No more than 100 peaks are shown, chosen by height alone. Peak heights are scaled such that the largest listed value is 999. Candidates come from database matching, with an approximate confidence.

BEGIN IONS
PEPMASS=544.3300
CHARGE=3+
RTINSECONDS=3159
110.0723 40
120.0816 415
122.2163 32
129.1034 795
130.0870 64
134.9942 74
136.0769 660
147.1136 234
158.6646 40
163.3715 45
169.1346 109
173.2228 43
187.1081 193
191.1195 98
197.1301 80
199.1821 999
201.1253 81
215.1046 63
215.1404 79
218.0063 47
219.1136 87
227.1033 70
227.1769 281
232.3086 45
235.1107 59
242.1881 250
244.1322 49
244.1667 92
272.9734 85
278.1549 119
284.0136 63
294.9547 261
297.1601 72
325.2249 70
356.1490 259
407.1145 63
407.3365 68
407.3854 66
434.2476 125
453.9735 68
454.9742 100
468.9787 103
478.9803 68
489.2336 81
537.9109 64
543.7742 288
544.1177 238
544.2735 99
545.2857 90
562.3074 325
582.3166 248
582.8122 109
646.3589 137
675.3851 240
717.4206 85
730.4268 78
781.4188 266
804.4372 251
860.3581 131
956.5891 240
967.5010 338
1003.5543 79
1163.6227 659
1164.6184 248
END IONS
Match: LILKPVYEIQGVMK
Confidence: 99%
Calculated mass: 1629.9528 Da
Error: +9.4 ppm
Matched intensity: 59%
Bond coverage: 10 of 13
From protein: Protein THEMIS (THEMIS, Q8N1K5)
Protein positions: 223-236
Organism: Homo sapiens
Observed mass: 1629.968 Da
Residues whose order the peaks leave open: P5-V6, G11-V12
Fragment assignments:
- y1-18, 129.1034
- y1-17, 130.0870
- Imm-Y, 136.0769
- y1, 147.1136
- internal PV-28, 169.1346
- internal PV, 197.1301
- a2, 199.1821
- b2, 227.1769
- internal LK, 242.1881
- y2, 278.1549
- internal KPV, 325.2249
- y4, 434.2476
- y5, 562.3074
- y10(2+), 582.3166
- y11(2+), 646.3589
- y6, 675.3851
- y7, 804.4372
- b8, 956.5891
- y8, 967.5010
- y10, 1163.6227
- y10 M+1, 1164.6184

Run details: Sampled organism(s): Homo sapiens. For these spectra the fragmentation method was HCD.